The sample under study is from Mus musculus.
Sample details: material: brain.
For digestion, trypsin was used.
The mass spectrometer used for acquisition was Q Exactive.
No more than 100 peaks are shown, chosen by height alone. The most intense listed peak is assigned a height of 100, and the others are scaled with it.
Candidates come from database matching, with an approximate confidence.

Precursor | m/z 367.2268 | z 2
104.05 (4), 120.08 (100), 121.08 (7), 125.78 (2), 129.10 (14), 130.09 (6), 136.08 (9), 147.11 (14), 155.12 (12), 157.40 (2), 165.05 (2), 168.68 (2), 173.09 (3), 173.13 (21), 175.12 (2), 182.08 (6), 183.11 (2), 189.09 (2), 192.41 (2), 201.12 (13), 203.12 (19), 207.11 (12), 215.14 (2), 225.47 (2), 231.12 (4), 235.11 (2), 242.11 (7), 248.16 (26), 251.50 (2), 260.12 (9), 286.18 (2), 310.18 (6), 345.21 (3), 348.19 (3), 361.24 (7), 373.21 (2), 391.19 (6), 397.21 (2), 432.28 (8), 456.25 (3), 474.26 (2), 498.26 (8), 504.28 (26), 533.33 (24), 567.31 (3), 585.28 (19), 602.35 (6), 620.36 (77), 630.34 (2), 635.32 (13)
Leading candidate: LSTATLK (99%)
Calculated monoisotopic mass: 732.4382 Da
Error: +1.2 ppm
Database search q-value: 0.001
Source protein: Maestro heat-like repeat-containing protein family member 2B (Mroh2b, Q7M6Y6)
Neutral mass: 732.439 Da
Fragment assignments: 129.10 -> y1-H2O, 130.09 -> y1-NH3, 147.11 -> y1, 173.13 -> a2, 183.11 -> b2-H2O, 201.12 -> b2, 242.11 -> int. STA-H2O, 260.12 -> int. STA, 286.18 -> int. ATL, 345.21 -> a4, 361.24 -> y3, 373.21 -> b4, 432.28 -> y4, 456.25 -> b5-H2O, 474.26 -> b5, 533.33 -> y5, 602.35 -> y6-H2O, 620.36 -> y6